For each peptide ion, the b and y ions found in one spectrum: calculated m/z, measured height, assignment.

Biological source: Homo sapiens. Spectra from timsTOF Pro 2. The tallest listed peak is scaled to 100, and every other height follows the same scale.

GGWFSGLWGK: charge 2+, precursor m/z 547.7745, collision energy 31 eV
204.134 | 9 y2
301.130 | 59 b3
390.214 | 67 y3
448.198 | 93 b4
535.230 | 61 b5
560.319 | 100 y5
647.351 | 77 y6
705.336 | 60 b7
794.420 | 81 y7

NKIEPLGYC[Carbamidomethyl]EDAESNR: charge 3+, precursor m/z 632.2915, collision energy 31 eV
356.229 | 31 b3
376.194 | 59 y3
458.250 | 34 b8++
485.272 | 62 b4
490.691 | 52 y8++
505.237 | 70 y4
572.222 | 100 y9++
576.274 | 94 y5
582.325 | 85 b5
602.787 | 55 b10++
657.275 | 38 y11++
660.300 | 32 b11++
691.301 | 66 y6
695.409 | 41 b6
705.801 | 46 y12++
752.430 | 54 b7
820.343 | 66 y7
915.493 | 51 b8
980.374 | 50 y8
1075.524 | 28 b9
1143.437 | 57 y9
1200.459 | 15 y10
1204.567 | 3 b10

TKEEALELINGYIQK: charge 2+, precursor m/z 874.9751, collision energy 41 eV
672.356 | 71 b6
801.399 | 80 b7
835.467 | 50 y7
914.483 | 58 b8
948.551 | 100 y8
1077.594 | 59 y9

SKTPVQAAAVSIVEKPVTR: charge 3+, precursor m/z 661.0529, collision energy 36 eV
317.182 | 41 b3
375.235 | 41 y3
414.751 | 46 y7++
471.293 | 84 y8++
472.288 | 100 y4
513.303 | 44 b5
514.809 | 92 y9++
520.790 | 57 b11++
564.343 | 40 y10++
600.383 | 77 y5
641.362 | 71 b6
670.898 | 65 y13++
712.399 | 43 b7
729.425 | 72 y6
734.928 | 63 y14++
783.436 | 56 b8
784.462 | 56 y15++
828.494 | 79 y7
832.988 | 89 y16++
854.473 | 63 b9
883.512 | 43 y17++
941.578 | 37 y8
953.541 | 23 b10
1028.610 | 29 y9
1040.573 | 5 b11
1127.678 | 31 y10
1198.715 | 28 y11
1252.726 | 16 b13

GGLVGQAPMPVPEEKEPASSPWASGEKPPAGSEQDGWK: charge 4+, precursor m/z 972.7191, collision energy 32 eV
327.203 | 79 b4
512.283 | 100 b6
583.320 | 37 b7
586.273 | 56 y11++
810.409 | 62 b16++
811.413 | 59 b9
963.953 | 61 y18++
977.432 | 47 y9
1007.534 | 45 b11
1050.985 | 66 y20++

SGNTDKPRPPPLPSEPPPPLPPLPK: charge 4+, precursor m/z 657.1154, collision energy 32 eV
429.776 | 47 y8++
475.178 | 33 b5
526.829 | 56 y10++
551.355 | 39 y5
630.838 | 100 b12++
722.881 | 92 b14++
761.492 | 70 y7
787.402 | 56 b15++
835.928 | 39 b16++
858.545 | 51 y8
955.598 | 33 y9
1050.533 | 34 b10
1052.650 | 38 y10
1260.670 | 41 b12

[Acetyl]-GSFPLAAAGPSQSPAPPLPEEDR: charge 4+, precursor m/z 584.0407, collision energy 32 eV
323.146 | 74 y5++
431.193 | 100 b4
788.884 | 40 y15++
895.439 | 65 y18++
1023.511 | 75 y9

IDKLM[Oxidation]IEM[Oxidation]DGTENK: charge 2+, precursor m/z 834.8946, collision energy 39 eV
357.213 | 92 b3
390.198 | 76 y3
470.297 | 72 b4
491.246 | 76 y4
548.267 | 73 y5
617.333 | 89 b5
663.294 | 34 y6
730.417 | 100 b6
810.330 | 59 y7
939.372 | 80 y8
1052.456 | 34 y9
1178.543 | 78 b10
1199.492 | 19 y10
1312.576 | 38 y11